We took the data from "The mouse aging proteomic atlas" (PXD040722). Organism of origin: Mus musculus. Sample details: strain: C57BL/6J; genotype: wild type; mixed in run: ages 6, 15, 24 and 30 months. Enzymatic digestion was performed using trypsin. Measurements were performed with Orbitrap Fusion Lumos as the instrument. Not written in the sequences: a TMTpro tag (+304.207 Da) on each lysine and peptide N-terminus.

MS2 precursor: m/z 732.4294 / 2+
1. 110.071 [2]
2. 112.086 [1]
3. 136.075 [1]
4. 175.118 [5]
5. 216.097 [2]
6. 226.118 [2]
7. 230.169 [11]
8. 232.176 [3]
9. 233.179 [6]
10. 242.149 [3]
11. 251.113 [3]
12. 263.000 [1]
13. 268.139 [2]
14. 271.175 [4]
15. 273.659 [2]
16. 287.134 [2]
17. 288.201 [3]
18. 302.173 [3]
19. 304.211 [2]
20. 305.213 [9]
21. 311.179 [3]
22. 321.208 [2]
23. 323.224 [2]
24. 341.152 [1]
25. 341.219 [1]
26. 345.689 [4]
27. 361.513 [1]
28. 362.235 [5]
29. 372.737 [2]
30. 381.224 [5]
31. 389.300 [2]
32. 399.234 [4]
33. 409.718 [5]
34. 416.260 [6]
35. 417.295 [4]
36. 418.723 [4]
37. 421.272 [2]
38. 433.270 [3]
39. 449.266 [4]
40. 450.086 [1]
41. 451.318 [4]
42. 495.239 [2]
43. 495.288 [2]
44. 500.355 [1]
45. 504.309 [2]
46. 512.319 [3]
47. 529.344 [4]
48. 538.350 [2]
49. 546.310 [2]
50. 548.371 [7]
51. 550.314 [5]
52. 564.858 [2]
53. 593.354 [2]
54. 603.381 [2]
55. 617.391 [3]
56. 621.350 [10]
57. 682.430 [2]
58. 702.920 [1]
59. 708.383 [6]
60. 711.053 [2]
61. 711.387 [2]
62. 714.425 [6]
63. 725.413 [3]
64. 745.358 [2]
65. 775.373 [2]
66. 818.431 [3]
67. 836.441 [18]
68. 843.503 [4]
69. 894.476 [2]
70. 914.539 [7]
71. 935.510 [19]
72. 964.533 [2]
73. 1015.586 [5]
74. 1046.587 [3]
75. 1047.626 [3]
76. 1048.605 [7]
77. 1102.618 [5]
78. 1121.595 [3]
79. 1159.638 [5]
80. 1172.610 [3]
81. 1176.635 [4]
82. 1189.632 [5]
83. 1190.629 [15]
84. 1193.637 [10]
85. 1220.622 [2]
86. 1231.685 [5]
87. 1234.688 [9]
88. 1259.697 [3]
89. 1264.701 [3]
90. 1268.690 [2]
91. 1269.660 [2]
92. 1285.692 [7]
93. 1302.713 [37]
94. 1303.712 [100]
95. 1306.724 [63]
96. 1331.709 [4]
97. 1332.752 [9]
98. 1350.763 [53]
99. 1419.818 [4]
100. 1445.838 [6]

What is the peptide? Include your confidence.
{"GSTASQVLQRL": "high, 99%"}

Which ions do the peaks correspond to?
{"b7": 935.510, "b6": 836.441, "b4": 621.350, "whole tag": 305.213, "b10": 1332.752, "y8": 914.539, "y3": 416.260, "b5": 708.383, "y9": 1015.586, "b3": 550.314, "b1": 362.235, "y10": 1102.618, "y3-NH3": 399.234, "y7": 843.503, "b2": 449.266, "y4": 529.344, "y2-NH3": 271.175, "y2": 288.201, "b6-H2O": 818.431, "y4-NH3": 512.319, "a2": 421.272, "a4": 593.354, "int. ASQ": 287.134, "int. QVL": 341.219, "R-NH3 immonium": 112.086}

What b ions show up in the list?
b1, b2, b3, b4, b5, b6, b7 and b10.

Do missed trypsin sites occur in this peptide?
1, namely after R10.

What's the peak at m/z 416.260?
m/z: 416.260 | Ion: y3 | Description: the last 3 residues (QRL), charge 1+

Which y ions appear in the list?
y2, y3, y4, y7, y8, y9 and y10.